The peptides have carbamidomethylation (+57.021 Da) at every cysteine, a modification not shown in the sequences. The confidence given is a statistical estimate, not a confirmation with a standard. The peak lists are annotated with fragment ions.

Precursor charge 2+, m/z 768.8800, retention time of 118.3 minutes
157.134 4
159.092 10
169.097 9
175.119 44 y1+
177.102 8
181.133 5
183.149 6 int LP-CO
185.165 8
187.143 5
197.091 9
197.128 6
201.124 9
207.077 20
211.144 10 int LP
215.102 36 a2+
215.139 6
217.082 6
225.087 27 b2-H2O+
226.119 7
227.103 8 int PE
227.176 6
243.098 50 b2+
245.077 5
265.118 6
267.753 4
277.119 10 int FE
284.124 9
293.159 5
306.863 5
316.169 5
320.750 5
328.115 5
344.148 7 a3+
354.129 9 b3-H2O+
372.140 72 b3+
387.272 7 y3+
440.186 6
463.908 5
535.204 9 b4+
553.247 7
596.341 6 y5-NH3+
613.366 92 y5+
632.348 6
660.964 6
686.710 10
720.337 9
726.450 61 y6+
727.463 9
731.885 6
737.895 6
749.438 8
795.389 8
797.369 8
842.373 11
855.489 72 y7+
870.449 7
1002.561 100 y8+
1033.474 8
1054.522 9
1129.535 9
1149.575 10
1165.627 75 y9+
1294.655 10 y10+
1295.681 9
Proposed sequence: (+42.01)-EAEYFELPELVR
Match probability: 99%
Also possible: none close
Mods: acetylation on the N-terminus | Error: -3.5 ppm | Measured neutral mass: 1535.745 Da

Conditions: The sample derives from Homo sapiens. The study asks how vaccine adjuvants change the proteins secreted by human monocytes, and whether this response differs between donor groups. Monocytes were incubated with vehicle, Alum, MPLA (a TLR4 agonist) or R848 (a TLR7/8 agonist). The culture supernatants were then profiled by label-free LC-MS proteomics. The sample: material: monocyte culture supernatant (secretome); method: SDS-PAGE in-gel digest, nanoLC-MS/MS Q Exactive HCD, label-free. Proteolysis was carried out with trypsin. Dissociation method: HCD.